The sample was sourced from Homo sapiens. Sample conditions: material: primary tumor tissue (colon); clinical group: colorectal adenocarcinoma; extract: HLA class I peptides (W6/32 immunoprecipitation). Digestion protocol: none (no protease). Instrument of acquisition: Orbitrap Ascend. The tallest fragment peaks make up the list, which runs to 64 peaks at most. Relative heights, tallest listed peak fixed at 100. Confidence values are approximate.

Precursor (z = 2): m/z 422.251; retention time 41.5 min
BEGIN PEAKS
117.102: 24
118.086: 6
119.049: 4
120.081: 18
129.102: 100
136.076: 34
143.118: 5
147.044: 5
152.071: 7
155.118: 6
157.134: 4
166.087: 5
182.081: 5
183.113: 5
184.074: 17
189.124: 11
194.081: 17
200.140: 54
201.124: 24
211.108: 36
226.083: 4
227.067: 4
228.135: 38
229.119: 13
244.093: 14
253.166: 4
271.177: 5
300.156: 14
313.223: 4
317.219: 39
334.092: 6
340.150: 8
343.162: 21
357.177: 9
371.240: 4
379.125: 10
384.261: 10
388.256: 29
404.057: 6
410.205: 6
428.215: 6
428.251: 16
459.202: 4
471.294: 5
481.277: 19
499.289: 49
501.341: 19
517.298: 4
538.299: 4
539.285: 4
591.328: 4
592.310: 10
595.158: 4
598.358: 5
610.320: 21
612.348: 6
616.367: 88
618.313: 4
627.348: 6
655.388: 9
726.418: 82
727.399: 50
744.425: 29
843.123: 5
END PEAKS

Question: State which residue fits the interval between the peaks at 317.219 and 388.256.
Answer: The observed gap, 71.037, agrees with the residue mass of alanine (A), 71.037.

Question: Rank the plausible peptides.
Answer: VQDLAKAV
Confidence in the match: 99%

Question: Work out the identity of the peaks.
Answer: 118.086 [y1], 189.124 [y2], 317.219 [y3], 388.256 [y4], 501.341 [y5], 616.367 [y6], 744.425 [y7], 228.135 [b2], 343.162 [b3], 726.418 [b7], 598.358 [y6-H2O], 727.399 [y7-NH3], 211.108 [b2-NH3], 200.140 [a2], 201.124 [int(DL-CO)], 229.119 [int(DL)], 244.093 [int(QD)], 271.177 [int(AKA)], 300.156 [int(DLA)], 313.223 [int(LAK)], 357.177 [int(QDL)], 384.261 [int(LAKA)], 428.215 [int(QDLA)], 428.251 [int(DLAK)]

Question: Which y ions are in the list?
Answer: y1, y2, y3, y4, y5, y6 and y7.

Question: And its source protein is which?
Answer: G2/mitotic-specific cyclin-B1 (CCNB1, P14635), residues 423 to 430.

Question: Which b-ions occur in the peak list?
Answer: b2, b3 and b7.

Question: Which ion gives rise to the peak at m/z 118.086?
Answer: Identity of m/z 118.086: y1 - the last residue (V), charge 1+.